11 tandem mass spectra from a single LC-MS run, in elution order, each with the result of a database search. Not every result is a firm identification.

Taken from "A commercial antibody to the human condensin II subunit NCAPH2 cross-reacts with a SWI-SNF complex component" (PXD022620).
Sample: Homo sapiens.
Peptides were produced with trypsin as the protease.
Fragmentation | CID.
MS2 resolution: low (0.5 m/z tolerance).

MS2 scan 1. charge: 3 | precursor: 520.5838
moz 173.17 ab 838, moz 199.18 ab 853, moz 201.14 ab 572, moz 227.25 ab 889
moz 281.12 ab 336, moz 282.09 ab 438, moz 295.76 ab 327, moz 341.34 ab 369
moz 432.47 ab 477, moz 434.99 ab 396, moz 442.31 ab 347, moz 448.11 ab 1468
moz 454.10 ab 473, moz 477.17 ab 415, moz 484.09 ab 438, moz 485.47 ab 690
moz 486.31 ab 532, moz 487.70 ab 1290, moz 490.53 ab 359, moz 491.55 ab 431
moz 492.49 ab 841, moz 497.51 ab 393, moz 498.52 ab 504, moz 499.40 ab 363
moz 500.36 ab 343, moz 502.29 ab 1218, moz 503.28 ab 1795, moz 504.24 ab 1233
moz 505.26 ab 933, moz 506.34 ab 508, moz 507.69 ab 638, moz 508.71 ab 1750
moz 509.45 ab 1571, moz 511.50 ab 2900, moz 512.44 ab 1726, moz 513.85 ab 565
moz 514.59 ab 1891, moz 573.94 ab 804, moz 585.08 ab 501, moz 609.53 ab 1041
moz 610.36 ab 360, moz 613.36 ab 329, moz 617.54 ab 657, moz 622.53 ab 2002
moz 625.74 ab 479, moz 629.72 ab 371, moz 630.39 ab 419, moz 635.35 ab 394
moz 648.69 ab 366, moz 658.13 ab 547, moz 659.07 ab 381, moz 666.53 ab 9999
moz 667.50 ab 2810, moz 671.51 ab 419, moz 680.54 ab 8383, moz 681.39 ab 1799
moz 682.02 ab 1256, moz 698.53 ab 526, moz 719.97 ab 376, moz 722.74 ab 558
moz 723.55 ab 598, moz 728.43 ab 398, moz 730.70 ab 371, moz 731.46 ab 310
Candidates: unassigned
Neutral mass: 1558.730 Da

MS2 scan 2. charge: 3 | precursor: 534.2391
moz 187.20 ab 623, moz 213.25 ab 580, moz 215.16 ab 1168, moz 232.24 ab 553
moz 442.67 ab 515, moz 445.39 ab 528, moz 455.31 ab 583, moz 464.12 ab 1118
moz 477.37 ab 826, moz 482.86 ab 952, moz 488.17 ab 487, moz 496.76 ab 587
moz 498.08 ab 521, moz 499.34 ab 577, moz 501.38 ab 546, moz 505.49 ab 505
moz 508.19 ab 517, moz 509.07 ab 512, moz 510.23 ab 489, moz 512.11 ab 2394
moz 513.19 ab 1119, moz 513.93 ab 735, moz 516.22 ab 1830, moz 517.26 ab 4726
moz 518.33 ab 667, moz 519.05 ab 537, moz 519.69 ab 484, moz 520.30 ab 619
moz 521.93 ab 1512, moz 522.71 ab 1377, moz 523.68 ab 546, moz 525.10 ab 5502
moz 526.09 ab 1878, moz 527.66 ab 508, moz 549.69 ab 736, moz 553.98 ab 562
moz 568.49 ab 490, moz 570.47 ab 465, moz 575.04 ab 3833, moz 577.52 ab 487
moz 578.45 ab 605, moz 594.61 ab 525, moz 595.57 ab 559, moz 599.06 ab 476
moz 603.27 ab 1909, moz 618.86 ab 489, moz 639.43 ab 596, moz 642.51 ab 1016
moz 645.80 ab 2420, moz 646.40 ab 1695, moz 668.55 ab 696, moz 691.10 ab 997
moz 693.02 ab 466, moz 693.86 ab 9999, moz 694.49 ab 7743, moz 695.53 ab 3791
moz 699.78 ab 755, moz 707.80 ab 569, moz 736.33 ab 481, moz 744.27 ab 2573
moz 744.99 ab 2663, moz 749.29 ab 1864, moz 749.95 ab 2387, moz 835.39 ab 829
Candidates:
- LTCEEEEEKMFGR (0.90)
Protein match: SWI/SNF-related matrix-associated actin-dependent regulator of chromatin subfamily A member 4 (SMARCA4, P51532)
Protein positions: 1357-1369
Neutral mass: 1599.695 Da
Peak identities:
a2	187.20
b2	215.16
y2	232.24
y10^2	642.51
y11^2	693.86
y12^2	744.27

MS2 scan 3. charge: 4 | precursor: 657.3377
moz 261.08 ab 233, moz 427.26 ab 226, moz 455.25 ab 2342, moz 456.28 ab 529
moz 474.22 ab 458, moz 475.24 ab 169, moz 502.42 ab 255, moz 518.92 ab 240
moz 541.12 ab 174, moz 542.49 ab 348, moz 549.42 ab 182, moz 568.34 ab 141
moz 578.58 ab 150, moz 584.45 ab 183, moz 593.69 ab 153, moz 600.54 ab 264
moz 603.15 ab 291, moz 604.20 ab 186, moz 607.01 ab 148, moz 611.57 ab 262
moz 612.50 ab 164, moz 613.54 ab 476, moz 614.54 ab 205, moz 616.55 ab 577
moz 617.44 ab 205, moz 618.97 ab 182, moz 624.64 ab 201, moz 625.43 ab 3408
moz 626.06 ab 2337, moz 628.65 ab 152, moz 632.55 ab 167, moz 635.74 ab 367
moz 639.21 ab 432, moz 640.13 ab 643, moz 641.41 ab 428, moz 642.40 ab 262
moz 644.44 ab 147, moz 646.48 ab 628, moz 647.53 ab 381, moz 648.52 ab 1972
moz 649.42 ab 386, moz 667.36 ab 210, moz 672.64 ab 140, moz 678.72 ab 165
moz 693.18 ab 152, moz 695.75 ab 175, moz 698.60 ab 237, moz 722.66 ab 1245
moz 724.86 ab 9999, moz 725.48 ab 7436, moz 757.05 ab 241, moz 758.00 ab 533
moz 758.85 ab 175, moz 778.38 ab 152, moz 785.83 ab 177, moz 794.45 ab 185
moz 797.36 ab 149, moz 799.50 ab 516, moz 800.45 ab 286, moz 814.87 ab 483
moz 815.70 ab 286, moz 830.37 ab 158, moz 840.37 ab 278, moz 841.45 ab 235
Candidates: no peptide assigned
Neutral mass: 2625.322 Da

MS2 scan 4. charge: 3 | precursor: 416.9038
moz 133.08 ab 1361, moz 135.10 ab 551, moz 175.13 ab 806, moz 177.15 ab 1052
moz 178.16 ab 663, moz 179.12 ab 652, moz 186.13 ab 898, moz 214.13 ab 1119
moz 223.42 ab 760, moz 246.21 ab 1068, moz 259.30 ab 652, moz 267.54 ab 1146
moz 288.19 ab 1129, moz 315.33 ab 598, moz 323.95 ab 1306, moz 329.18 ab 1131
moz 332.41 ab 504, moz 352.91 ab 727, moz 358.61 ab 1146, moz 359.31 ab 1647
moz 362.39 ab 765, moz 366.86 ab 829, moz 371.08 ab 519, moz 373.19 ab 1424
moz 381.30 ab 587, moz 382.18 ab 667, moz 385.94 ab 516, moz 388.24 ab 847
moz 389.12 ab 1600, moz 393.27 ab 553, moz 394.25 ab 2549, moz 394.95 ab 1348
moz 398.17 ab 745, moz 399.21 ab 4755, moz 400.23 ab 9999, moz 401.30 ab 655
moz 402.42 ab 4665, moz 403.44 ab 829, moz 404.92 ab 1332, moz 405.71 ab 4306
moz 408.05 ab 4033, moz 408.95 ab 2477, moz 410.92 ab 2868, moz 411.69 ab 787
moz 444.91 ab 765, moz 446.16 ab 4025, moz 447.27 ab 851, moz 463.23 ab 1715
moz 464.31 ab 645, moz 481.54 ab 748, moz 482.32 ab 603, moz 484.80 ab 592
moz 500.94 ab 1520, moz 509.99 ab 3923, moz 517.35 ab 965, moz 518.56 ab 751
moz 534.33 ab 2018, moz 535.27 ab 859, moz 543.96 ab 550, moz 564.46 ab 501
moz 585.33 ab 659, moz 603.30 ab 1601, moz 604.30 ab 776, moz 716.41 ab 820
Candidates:
- LKDLDFASLAR (0.55)
- TFKEPLSSLAR (0.20)
The fragments do not clearly separate these candidates.
Neutral mass: 1247.690 Da
Peak identities for the leading candidate:
y1	175.13
a2	214.13
y2	246.21
y5^2	259.30
a3	329.18
y3	359.31
b6^2	366.86
b7^2	402.42
prec-H2O^3	410.92
y4	446.16
y4+i	447.27
y5	517.35
b5	585.33

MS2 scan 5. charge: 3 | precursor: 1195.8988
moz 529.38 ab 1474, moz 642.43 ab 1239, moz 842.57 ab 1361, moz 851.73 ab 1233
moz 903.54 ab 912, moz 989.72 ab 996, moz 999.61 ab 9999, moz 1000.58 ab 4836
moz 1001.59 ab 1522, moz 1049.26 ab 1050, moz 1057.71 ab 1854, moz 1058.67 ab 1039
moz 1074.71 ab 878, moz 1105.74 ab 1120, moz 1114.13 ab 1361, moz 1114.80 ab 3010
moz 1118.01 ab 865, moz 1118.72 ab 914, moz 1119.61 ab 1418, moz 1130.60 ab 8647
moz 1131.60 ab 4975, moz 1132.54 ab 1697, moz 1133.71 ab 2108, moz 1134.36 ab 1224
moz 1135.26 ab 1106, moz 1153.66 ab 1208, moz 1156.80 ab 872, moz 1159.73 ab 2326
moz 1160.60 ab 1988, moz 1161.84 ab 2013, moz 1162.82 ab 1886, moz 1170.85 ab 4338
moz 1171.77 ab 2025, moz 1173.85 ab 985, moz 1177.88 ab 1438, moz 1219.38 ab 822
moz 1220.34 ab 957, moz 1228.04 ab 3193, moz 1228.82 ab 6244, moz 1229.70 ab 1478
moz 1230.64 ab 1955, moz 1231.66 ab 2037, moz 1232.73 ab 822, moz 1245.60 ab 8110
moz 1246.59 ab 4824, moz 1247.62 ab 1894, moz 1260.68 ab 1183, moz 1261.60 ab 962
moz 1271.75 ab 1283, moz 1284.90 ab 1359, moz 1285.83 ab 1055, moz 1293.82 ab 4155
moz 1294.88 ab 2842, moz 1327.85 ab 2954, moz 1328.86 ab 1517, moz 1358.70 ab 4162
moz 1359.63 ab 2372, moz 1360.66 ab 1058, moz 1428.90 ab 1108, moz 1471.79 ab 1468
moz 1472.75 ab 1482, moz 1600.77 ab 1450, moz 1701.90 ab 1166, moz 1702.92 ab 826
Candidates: no confident match
Neutral mass: 3584.675 Da

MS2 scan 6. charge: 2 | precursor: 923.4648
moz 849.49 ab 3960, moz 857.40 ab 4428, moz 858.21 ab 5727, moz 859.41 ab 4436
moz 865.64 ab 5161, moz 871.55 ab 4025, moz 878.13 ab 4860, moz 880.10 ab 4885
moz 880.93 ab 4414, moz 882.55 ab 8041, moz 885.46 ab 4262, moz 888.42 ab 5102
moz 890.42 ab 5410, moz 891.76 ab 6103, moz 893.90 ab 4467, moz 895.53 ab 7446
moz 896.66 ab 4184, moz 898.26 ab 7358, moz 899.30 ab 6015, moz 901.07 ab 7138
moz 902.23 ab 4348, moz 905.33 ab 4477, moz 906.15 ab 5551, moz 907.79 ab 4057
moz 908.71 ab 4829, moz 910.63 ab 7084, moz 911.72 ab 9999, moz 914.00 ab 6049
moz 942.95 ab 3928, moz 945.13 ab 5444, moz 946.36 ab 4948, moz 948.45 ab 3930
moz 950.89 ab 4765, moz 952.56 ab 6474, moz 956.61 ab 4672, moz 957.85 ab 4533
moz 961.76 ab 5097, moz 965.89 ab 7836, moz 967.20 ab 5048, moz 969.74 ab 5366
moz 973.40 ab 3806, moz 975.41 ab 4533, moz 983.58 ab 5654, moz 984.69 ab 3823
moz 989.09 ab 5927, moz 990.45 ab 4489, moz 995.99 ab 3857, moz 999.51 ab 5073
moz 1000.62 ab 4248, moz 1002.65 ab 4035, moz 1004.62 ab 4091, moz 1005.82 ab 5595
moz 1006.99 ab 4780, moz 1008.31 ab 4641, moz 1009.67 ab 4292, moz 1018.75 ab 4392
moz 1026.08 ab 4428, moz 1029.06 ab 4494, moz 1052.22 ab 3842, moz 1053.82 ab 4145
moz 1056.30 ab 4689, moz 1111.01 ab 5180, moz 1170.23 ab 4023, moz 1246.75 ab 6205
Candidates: none found
Neutral mass: 1844.915 Da

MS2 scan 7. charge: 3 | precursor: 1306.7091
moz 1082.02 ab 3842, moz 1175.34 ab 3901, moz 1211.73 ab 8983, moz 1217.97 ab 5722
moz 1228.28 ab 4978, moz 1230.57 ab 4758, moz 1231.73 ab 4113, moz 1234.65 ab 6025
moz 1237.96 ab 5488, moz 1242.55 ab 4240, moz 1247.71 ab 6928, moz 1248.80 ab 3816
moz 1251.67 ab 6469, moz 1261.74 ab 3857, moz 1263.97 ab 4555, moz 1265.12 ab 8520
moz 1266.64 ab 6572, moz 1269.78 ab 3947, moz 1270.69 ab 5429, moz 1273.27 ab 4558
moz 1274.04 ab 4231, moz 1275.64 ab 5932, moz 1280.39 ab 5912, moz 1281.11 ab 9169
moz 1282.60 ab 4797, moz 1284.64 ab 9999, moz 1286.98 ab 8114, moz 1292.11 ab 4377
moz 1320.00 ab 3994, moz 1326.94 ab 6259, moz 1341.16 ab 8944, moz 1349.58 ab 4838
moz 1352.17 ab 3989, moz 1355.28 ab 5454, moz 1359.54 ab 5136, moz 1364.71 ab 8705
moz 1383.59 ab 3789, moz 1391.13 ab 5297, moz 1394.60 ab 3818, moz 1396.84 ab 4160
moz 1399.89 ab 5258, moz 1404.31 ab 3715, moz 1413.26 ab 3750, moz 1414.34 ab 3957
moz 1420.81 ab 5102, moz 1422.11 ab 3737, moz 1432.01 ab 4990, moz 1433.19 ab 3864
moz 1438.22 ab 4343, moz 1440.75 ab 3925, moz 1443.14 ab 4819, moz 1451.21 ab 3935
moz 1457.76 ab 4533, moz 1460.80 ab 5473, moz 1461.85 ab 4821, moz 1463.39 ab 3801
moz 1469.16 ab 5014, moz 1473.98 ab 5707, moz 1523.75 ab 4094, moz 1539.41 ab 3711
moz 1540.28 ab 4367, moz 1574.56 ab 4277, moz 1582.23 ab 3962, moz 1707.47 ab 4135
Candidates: none found
Neutral mass: 3917.105 Da

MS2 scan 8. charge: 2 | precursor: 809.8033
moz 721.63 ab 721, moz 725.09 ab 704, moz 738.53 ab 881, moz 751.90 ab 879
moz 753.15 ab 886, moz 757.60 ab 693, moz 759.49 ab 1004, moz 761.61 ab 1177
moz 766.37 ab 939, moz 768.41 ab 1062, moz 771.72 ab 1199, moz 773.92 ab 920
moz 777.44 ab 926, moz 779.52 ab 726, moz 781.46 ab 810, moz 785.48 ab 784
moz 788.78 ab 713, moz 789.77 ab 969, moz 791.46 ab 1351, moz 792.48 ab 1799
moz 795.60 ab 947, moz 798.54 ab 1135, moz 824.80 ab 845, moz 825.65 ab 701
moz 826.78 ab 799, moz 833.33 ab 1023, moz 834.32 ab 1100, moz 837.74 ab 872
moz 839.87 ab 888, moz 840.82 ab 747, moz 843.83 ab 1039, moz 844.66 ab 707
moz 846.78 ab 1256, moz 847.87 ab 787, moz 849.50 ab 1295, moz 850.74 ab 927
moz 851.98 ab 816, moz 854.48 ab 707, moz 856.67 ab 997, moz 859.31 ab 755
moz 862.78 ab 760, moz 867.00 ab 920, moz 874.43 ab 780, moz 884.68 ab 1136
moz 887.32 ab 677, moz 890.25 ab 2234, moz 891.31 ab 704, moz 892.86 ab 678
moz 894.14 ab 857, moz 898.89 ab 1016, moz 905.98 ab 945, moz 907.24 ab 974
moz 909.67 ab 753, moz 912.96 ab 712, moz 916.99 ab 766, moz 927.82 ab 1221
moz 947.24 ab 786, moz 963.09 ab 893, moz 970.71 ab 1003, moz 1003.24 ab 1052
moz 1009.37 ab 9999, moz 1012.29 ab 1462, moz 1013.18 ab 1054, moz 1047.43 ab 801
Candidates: no reliable match
Neutral mass: 1617.592 Da

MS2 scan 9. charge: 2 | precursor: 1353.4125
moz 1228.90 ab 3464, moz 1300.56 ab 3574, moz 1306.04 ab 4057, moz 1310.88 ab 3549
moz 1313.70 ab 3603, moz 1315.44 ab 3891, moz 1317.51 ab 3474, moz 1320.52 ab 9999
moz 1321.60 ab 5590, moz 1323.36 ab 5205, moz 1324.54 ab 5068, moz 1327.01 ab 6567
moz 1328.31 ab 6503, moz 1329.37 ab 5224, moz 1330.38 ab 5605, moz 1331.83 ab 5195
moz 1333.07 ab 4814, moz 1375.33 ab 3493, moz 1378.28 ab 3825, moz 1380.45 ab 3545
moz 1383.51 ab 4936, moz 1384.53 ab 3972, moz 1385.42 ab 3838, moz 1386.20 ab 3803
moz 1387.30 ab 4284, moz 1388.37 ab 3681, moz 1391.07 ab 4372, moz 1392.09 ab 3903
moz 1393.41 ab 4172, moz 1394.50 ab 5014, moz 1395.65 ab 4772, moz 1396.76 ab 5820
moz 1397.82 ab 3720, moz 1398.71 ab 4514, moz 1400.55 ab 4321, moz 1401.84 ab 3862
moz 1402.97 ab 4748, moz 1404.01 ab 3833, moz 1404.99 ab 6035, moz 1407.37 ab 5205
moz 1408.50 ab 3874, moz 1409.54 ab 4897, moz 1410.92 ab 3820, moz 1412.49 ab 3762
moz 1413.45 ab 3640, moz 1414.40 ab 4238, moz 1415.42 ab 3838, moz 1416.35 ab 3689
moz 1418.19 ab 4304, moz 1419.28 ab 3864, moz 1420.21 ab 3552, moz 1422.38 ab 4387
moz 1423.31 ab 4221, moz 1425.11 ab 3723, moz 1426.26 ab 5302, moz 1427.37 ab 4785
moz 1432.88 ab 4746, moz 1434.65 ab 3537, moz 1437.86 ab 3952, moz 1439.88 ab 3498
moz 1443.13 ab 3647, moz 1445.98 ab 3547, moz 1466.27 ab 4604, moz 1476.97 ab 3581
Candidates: no peptide assigned
Neutral mass: 2704.810 Da

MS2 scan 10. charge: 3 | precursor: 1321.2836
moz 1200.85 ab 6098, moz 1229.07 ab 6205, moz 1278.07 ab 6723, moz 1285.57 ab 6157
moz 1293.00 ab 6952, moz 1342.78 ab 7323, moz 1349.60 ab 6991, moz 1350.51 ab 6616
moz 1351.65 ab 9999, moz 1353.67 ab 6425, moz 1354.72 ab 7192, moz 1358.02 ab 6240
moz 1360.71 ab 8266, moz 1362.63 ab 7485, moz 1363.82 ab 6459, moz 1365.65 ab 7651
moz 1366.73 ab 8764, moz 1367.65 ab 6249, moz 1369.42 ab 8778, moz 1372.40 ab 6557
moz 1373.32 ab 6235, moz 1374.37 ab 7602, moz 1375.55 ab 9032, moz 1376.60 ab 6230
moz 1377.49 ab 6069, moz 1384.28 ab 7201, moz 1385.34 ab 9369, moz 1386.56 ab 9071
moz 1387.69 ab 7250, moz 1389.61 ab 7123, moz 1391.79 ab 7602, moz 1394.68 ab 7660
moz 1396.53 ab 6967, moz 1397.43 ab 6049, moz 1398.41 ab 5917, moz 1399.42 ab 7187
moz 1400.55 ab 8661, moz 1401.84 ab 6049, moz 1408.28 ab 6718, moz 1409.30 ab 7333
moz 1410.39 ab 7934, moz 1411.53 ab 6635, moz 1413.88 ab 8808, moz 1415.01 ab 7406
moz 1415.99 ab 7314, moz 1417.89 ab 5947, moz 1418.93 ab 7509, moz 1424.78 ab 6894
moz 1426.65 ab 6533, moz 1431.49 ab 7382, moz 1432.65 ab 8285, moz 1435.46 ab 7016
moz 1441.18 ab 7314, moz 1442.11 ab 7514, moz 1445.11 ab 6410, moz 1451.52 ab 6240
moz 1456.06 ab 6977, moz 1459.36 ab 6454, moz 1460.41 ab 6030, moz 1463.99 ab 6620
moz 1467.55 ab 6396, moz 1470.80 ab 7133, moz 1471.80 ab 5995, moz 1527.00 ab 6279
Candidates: not identified
Neutral mass: 3960.829 Da

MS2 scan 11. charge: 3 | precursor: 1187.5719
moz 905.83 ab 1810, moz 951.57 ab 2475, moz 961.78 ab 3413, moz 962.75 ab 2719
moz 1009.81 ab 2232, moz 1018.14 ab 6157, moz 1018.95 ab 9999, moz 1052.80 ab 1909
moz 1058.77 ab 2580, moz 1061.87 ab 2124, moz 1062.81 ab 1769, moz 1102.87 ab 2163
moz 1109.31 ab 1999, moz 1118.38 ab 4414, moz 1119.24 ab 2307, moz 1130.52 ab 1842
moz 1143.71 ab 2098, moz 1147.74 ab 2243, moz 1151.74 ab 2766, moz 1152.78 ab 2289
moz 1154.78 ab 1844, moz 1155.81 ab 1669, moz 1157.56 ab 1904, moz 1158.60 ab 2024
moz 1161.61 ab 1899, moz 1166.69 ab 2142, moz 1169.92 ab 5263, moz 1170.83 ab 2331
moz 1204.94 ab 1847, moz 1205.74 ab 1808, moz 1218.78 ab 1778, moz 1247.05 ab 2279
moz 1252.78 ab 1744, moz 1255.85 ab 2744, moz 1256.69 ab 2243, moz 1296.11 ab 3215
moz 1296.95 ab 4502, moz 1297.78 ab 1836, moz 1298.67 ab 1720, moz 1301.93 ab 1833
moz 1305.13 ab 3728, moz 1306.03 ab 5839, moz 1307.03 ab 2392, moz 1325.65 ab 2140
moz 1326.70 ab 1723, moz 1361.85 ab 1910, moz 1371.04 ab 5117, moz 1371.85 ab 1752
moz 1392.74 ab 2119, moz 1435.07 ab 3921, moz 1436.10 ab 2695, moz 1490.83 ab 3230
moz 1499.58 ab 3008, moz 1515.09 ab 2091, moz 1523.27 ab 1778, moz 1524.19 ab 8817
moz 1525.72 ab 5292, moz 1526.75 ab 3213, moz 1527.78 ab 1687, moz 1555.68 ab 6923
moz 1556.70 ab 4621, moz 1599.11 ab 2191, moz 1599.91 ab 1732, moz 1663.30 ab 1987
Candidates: no reliable match
Neutral mass: 3559.694 Da